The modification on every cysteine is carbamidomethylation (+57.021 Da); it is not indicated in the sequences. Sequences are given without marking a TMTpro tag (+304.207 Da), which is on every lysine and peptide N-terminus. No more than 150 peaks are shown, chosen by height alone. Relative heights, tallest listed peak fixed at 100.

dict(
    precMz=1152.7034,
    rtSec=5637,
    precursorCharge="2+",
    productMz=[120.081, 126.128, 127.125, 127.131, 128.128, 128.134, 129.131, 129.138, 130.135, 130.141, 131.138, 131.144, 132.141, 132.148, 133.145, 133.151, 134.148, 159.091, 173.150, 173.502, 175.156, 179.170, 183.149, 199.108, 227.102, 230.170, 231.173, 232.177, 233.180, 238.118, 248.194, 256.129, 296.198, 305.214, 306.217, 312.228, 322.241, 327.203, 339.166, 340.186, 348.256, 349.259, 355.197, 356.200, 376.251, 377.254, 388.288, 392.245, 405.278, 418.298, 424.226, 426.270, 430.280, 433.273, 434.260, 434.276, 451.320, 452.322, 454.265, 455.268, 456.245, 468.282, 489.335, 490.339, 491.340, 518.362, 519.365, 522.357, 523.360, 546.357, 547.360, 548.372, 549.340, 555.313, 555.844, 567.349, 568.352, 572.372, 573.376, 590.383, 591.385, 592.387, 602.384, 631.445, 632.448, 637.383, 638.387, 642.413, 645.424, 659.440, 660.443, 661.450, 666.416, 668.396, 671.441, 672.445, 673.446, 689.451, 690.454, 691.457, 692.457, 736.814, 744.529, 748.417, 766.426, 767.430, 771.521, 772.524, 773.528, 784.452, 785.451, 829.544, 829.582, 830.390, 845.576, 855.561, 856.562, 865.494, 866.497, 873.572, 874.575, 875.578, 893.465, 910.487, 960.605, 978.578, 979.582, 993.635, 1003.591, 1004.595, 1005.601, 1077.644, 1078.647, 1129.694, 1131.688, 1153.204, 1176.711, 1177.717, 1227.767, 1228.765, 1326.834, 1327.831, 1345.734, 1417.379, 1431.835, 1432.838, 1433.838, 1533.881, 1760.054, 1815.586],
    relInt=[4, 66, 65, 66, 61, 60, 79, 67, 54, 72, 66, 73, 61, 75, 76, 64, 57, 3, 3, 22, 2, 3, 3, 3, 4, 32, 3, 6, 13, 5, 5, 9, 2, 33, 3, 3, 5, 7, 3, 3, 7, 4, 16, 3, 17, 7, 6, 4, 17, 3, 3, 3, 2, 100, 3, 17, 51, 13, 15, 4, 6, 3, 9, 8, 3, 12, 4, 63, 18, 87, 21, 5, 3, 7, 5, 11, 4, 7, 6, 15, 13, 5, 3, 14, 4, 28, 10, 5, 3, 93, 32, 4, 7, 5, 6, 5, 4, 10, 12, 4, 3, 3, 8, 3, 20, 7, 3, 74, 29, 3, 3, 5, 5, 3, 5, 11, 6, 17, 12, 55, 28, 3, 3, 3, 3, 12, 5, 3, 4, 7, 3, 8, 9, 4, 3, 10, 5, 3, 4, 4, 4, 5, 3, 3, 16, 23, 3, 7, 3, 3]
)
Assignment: QLLLTPSAVVIVEDAK - very strong
Error: -1.7 ppm
Backbone bonds with an ion: 13 of 15
Species: Rattus norvegicus
Neutral mass: 2303.392 Da
Residues the ladder does not order: P6-A8
Matched peaks:
* 126.128 = reporter ion
* 127.125 = reporter ion
* 127.131 = reporter ion
* 128.128 = reporter ion
* 128.134 = reporter ion
* 129.131 = reporter ion
* 129.138 = reporter ion
* 130.135 = reporter ion
* 130.141 = reporter ion
* 131.138 = reporter ion
* 131.144 = reporter ion
* 132.141 = reporter ion
* 132.148 = reporter ion
* 133.145 = reporter ion
* 133.151 = reporter ion
* 134.148 = reporter ion
* 199.108 = internal-TP
* 238.118 = internal-PSA-H2O
* 256.129 = internal-PSA
* 305.214 = cleaved tag
* 306.217 = cleaved tag 13C
* 312.228 = internal-VVI
* 355.197 = internal-PSAV
* 356.200 = internal-PSAV 13C
* 405.278 = a1+
* 433.273 = b1+
* 434.276 = b1+ 13C
* 451.320 = y1+
* 452.322 = y1+ 13C
* 454.265 = internal-PSAVV
* 455.268 = internal-PSAVV 13C
* 518.362 = a2+
* 519.365 = a2+ 13C
* 522.357 = y2+
* 523.360 = y2+ 13C
* 546.357 = b2+
* 547.360 = b2+ 13C
* 567.349 = internal-PSAVVI
* 568.352 = internal-PSAVVI 13C
* 631.445 = a3+
* 632.448 = a3+ 13C
* 637.383 = y3+
* 638.387 = y3+ 13C
* 642.413 = b3-NH3+
* 659.440 = b3+
* 660.443 = b3+ 13C
* 661.450 = b3+ 13C2
* 744.529 = a4+
* 748.417 = y4-H2O+
* 766.426 = y4+
* 767.430 = y4+ 13C
* 772.524 = b4+
* 773.528 = b4+ 13C
* 845.576 = a5+
* 855.561 = b5-H2O+
* 856.562 = b5-H2O+ 13C
* 865.494 = y5+
* 866.497 = y5+ 13C
* 873.572 = b5+
* 874.575 = b5+ 13C
* 875.578 = b5+ 13C2
* 978.578 = y6+
* 979.582 = y6+ 13C
* 1077.644 = y7+
* 1078.647 = y7+ 13C
* 1176.711 = y8+
* 1177.717 = y8+ 13C
* 1227.767 = b9+
* 1228.765 = b9+ 13C
* 1326.834 = b10+
* 1327.831 = b10+ 13C
* 1431.835 = y11+
* 1432.838 = y11+ 13C
* 1433.838 = y11+ 13C2

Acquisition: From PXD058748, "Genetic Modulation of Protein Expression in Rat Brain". Organism of origin: Rattus norvegicus. Experimental condition: material: whole brain. The digesting enzyme was trypsin. Spectra were acquired by HCD fragmentation; the instrument was Orbitrap Fusion.